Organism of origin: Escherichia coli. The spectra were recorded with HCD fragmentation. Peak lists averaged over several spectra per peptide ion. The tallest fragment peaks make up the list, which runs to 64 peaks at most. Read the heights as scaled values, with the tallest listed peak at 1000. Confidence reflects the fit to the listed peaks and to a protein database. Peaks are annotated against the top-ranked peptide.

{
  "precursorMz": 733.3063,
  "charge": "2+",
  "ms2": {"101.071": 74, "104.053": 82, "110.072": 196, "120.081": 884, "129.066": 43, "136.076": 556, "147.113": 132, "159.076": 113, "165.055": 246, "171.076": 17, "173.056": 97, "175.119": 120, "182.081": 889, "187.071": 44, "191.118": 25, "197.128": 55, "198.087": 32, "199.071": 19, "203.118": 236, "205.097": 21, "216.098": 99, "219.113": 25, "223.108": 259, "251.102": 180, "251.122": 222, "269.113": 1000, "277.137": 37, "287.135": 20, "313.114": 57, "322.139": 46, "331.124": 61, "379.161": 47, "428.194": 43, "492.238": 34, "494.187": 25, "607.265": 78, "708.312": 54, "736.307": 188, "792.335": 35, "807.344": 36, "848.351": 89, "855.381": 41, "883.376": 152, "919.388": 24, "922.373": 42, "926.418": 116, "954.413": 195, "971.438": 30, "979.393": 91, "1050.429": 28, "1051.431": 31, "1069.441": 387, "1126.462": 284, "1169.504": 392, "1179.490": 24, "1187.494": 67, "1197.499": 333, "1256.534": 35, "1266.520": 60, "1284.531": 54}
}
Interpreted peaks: internal-GA-CO (101.071), Imm-M (104.053), Imm-F (120.081), internal-GA (129.066), Imm-Y (136.076), internal-AS (159.076), internal-DG (173.056), y1 (182.081), internal-AD (187.071), internal-FA-CO (191.118), internal-GAS-H2O (198.087), internal-GAS (216.098), internal-FA (219.113), y2-H2O (251.102), a2 (251.122), y2 (269.113), y3-H2O (322.139), internal-DGAS (331.124), y4-H2O (379.161), b4 (492.238), y5-H2O (494.187), b5 (607.265), a6 (708.312), b6 (736.307), a7 (855.381), b7 (883.376), a8 (926.418), b8 (954.413), b9-H2O (1051.431), b9 (1069.441), b10 (1126.462), a11 (1169.504), b11-H2O (1179.490), y11 (1187.494), b11 (1197.499), a12 (1256.534), b12-H2O (1266.520), b12 (1284.531)
Best hit: FMGRDEFADGASY 0.99
Modifications: none
Chemical formula: C64H88N16O22S
Intensity explained: 79%
Bonds covered: 10 of 12
Protein: Ketol-acid reductoisomerase (NADP(+)) (ilvC, P05793)
Species: Escherichia coli